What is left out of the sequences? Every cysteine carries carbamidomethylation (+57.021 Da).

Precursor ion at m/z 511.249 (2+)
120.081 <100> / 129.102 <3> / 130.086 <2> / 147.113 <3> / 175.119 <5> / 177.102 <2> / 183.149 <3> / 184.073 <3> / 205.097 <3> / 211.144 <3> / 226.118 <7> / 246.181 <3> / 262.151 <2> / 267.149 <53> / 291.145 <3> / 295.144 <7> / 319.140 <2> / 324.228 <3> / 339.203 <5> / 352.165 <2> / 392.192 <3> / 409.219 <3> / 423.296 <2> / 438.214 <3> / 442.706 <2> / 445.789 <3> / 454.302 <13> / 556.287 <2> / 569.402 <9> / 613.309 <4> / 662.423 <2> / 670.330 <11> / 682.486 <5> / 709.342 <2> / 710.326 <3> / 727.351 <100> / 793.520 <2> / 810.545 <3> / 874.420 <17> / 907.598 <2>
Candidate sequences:
1. FFGGGFFSR (very strong)
Modified residues: none; Chemical formula: C51H64N12O11; Monoisotopic mass: 1020.4818 Da; Bonds covered: 8 of 8; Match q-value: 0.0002; Protein: Molecular chaperone (DnaJ superfamily) (A0A0F7SR43); Protein positions: 326-334; Precursor neutral mass: 1020.483 Da
Matched peaks: 120.081 (imm(F)), 175.119 (y(1)), 177.102 (int. FG-CO), 205.097 (int. FG), 262.151 (y(2)), 267.149 (a(2)), 295.144 (b(2)), 319.140 (int. FGGG), 352.165 (b(3)), 392.192 (y(3)-NH3), 409.219 (y(3)), 556.287 (y(4)), 613.309 (y(5)), 670.330 (y(6)), 709.342 (y(7)-H2O), 710.326 (y(7)-NH3), 727.351 (y(7)), 874.420 (y(8))
Further peaks fit a co-eluting peptide: LPQIPLIVK (2+), giving 147.113 (y(1)), 211.144 (b(2)), 246.181 (y(2)), 339.203 (b(3)), 569.402 (y(5)), 662.423 (b(6)), 682.486 (y(6)), 810.545 (y(7)), 907.598 (y(8))

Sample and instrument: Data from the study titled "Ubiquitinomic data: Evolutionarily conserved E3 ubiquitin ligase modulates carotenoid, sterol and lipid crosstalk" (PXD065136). Sample species: Phaffia rhodozyma. Experimental condition: strain: CBS 6938; material: cells; time: 12 h culture; extract: K-ε-GG ubiquitin remnant peptide enrichment. Proteolytic enzyme: trypsin. Acquisition: HCD on Q Exactive HF-X.